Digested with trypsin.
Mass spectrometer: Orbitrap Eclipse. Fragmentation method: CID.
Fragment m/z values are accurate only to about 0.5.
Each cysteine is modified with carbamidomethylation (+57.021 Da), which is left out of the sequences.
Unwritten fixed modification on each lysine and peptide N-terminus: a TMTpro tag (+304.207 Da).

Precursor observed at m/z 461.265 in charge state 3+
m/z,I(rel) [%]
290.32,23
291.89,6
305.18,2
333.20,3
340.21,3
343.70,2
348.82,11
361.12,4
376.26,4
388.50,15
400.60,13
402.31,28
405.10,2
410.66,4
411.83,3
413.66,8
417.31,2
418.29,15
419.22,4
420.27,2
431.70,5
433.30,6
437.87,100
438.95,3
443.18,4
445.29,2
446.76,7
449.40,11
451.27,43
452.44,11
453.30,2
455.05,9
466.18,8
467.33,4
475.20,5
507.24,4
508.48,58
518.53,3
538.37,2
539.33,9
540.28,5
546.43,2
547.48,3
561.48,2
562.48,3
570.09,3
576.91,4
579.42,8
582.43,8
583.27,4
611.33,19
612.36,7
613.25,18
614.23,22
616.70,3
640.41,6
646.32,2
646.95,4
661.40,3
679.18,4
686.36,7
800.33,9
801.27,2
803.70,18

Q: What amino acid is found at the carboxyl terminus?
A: Lysine, K.

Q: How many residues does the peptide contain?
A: Residue count: 7.

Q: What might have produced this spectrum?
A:
1. MFGYAGK, 95%

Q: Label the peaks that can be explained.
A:
mz,ion
290.32,y(3)²⁺
400.60,y(5)²⁺
402.31,b(4)²⁺
437.87,b(5)²⁺
451.27,y(1)
452.44,y(1)+i
466.18,b(6)²⁺
508.48,y(2)
579.42,y(3)
640.41,b(3)

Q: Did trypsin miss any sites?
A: The peptide contains none.

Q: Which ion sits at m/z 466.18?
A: m/z 466.18 is identified as b(6)²⁺, representing the first 6 residues (MFGYAG), charge 2+.

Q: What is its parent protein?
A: Sterol carrier protein 2 (Scp2, P32020), residues 162 to 168.